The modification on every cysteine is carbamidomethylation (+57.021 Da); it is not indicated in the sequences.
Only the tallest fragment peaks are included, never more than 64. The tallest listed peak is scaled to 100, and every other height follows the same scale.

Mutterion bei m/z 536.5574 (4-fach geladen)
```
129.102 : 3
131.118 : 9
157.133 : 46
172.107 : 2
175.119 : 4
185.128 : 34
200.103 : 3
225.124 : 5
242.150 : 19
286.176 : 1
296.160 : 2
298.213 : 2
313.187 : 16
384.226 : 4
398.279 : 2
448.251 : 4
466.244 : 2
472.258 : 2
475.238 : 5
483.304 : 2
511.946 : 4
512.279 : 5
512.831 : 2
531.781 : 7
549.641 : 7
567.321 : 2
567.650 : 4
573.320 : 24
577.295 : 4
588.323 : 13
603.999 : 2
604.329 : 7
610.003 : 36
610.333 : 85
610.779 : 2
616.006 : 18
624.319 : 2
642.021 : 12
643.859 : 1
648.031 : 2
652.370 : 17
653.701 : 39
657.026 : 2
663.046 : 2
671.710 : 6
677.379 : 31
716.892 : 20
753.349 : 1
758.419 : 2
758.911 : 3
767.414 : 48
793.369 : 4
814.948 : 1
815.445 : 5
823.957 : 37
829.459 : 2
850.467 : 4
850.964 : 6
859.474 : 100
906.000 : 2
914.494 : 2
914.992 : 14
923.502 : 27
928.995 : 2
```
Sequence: LALQALTEKLLRSEESVSR
Estimated confidence: 99%
Elemental formula: C92H163N27O31
Calculated monoisotopic mass: 2142.2008 Da
Precursor mass error: -0.2 ppm
Explained intensity: 74%
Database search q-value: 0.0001
Species: Homo sapiens
Precursor neutral mass: 2142.200 Da
Fragment ions: 175.12 is y1, 448.25 is y4, 577.30 is y5, 793.37 is y7, 475.24 is y8²⁺, 531.78 is y9²⁺, 588.32 is y10²⁺, 652.37 is y11²⁺, 716.89 is y12²⁺, 767.41 is y13²⁺, 511.95 is y13³⁺, 823.96 is y14²⁺, 549.64 is y14³⁺, 859.47 is y15²⁺, 573.32 is y15³⁺, 923.50 is y16²⁺, 616.01 is y16³⁺, 653.70 is y17³⁺, 677.38 is y18³⁺, 185.13 is b2, 298.21 is b3, 172.11 is y3-H2O²⁺, 643.86 is y11-NH3²⁺, 814.95 is y14-H2O²⁺, 815.45 is y14-NH3²⁺, 850.47 is y15-H2O²⁺, 850.96 is y15-NH3²⁺, 914.49 is y16-H2O²⁺, 914.99 is y16-NH3²⁺, 157.13 is a2, 200.10 is int QA, 242.15 is int LQ, 286.18 is int ALT, 313.19 is int ALQ, 384.23 is int ALQA, 512.28 is y13³⁺ 13C

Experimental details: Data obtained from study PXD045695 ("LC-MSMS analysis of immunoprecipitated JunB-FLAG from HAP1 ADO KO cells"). Sample from Homo sapiens. The proteins underwent trypsin digestion. Fragmentation was carried out by HCD, with Orbitrap Eclipse as the instrument.